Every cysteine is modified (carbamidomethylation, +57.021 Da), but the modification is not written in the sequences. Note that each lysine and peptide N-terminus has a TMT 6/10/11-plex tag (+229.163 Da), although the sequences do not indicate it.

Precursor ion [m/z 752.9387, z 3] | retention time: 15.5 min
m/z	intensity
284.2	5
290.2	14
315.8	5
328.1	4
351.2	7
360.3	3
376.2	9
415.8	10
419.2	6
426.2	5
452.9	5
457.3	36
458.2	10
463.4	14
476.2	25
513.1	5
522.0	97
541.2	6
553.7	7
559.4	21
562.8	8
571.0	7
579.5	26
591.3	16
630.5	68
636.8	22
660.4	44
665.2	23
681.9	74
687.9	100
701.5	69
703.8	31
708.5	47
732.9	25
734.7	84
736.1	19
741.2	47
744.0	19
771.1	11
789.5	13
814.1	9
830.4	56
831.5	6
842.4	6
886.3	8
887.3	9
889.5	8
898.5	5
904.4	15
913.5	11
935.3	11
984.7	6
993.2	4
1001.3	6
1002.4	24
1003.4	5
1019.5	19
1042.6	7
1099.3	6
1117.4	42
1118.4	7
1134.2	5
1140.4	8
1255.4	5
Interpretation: NNTAAET[Phospho]EDDES[Phospho]DGEDR
Chance of being right: 99%
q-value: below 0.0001 | Taxon: Homo sapiens | Observed mass: 2255.794 Da
Peak identities:
- 522.0: b8-H3PO4^2+
- 701.5: b11-H3PO4^2+ or b5
- 630.5: b4
- 830.4: b6
- 1117.4: y9
- 579.5: b9-H3PO4^2+
- 476.2: y4
- 1002.4: y8
- 665.2: y11-H3PO4^2+
- 636.8: b10-H3PO4^2+
- 559.4: b3 or y9^2+
- 591.3: y5
- 904.4: y8-H3PO4
- 290.2: y2
- 789.5: y7-H3PO4
- 913.5: b7-H3PO4
- 935.3: b15-H3PO4^2+
- 415.8: b6^2+
- 887.3: y7
- 814.1: y13^2+
- 1140.4: b8
- 1118.4: y9 13C
- 571.0: b8^2+
- 1042.6: b8-H3PO4
- 831.5: b6 13C
- 419.2: y3
- 842.4: b13-H3PO4^2+
- 1255.4: b9
- 1003.4: y8 13C
- 452.9: y8-H3PO4^2+

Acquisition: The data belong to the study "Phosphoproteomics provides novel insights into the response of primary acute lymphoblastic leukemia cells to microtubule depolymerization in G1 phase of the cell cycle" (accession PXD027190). The biological material was derived from Homo sapiens. Sample conditions: strain: ALL-5 primary acute lymphoblastic leukemia cells; material: cells (G1 phase, elutriated); health: acute lymphoblastic leukemia; medium: Iscove's Modified Dulbecco's Medium with supplements; extract: phosphopeptide enriched (TiO2 and Fe-NTA). Proteins were cut into peptides with trypsin. Data were collected on Orbitrap Fusion Lumos. Fragments were measured at unit resolution, so match them within 0.5 m/z.